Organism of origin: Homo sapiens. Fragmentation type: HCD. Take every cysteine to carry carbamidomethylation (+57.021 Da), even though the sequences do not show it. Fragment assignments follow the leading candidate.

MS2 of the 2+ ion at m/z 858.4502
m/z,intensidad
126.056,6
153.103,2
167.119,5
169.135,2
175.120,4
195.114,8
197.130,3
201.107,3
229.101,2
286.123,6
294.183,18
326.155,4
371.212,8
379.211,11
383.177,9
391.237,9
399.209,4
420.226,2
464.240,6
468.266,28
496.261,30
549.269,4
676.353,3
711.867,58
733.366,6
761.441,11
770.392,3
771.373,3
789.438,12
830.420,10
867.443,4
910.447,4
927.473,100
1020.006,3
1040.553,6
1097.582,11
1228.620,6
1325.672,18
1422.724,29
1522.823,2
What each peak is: [(175.120, "y1"), (379.211, "y3"), (733.366, "y6"), (830.420, "y7"), (927.473, "y8"), (464.240, "y8++"), (1040.553, "y9"), (1097.582, "y10"), (1228.620, "y11"), (1325.672, "y12"), (1422.724, "y13"), (711.867, "y13++"), (195.114, "b2"), (294.183, "b3"), (391.237, "b4"), (676.353, "b7"), (789.438, "b8"), (910.447, "y8-NH3"), (167.119, "a2"), (761.441, "a8"), (169.135, "int PV-CO"), (197.130, "int PV"), (201.107, "int PM-CO"), (229.101, "int PM"), (286.123, "int PMG"), (326.155, "int PPM"), (383.177, "int PPMG"), (399.209, "int PMGL"), (420.226, "int PPPQ"), (496.261, "int PPMGL"), (549.269, "int PPPQE")]
Shortlist: {"PPVPPMGLPPPQEFGR": "99%"}
Explained intensity: 87%
Protein match: TBC1 domain family member 25 (TBC1D25, Q3MII6)
Observed mass: 1714.886 Da